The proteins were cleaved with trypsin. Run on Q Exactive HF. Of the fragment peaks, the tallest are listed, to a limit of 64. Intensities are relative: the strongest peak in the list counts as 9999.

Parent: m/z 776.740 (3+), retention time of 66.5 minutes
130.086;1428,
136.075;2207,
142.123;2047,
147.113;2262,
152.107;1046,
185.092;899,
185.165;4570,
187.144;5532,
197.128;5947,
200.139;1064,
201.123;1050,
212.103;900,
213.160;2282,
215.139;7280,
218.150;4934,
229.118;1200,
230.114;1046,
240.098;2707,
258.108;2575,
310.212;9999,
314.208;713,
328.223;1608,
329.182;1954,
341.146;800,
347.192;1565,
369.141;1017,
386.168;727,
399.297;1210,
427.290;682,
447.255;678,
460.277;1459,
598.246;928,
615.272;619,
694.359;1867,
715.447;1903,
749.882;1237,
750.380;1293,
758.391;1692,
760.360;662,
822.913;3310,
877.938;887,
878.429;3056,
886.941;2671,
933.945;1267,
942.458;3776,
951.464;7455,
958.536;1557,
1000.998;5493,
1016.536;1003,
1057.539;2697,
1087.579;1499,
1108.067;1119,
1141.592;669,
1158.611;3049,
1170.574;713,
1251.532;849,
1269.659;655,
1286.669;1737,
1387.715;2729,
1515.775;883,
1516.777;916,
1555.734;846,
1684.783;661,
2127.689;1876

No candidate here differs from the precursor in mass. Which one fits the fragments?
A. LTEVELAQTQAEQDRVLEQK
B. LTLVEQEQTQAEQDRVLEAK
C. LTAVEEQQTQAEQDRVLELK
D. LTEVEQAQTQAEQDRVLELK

Result: B, LTLVEQEQTQAEQDRVLEAK.

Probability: 99%
Peak labels:
- 130.086: y1-NH3
- 147.113: y1
- 185.165: int LV-CO
- 187.144: a2
- 197.128: b2-H2O
- 200.139: y2-H2O
- 201.123: y2-NH3
- 212.103: int QT-H2O
- 213.160: int LV
- 215.139: b2
- 218.150: y2
- 229.118: int VE
- 230.114: int QT
- 240.098: int EQ-H2O
- 258.108: int EQ
- 310.212: b3-H2O
- 314.208: int TLV
- 328.223: b3
- 329.182: y3-H2O
- 347.192: y3
- 386.168: int QEQ
- 399.297: a4
- 427.290: b4
- 460.277: y4
- 694.359: y12^2
- 715.447: y6
- 749.882: y13-NH3^2
- 750.380: y13-NH3^2 isotope
- 758.391: y13^2
- 822.913: y14^2
- 877.938: y15-H2O^2
- 878.429: y15-NH3^2
- 886.941: y15^2
- 942.458: y16-H2O^2
- 951.464: y16^2
- 958.536: y8
- 1000.998: y17^2
- 1057.539: y18^2
- 1087.579: y9
- 1108.067: y19^2
- 1141.592: y10-NH3
- 1158.611: y10
- 1286.669: y11
- 1387.715: y12
- 1515.775: y13
- 1516.777: y13 isotope